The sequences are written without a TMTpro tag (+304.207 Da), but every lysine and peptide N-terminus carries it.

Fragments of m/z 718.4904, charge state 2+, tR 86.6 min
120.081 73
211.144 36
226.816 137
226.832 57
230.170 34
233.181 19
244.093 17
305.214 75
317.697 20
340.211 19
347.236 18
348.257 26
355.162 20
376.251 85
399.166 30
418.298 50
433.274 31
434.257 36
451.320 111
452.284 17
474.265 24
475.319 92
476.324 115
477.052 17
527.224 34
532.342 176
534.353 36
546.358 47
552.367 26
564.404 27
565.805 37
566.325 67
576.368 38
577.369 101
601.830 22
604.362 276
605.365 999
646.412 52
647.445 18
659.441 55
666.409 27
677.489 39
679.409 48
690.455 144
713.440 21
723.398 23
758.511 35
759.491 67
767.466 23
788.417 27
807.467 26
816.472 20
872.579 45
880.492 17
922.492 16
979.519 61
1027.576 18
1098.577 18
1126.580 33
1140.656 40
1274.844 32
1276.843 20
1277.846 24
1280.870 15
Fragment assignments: y1 (451.32), y2 (564.40), y3 (677.49), b1 (434.26), b3 (646.41), b4 (759.49), b5 (872.58), intact tag (305.21)
Putative IDs:
1. EVLILLK 0.45
2. EVLLLLK 0.45
The sequence fits with Ile and with Leu.
Precursor neutral mass: 1434.966 Da

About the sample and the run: Protein digestion was performed with trypsin. Spectra were acquired on Orbitrap Fusion Lumos.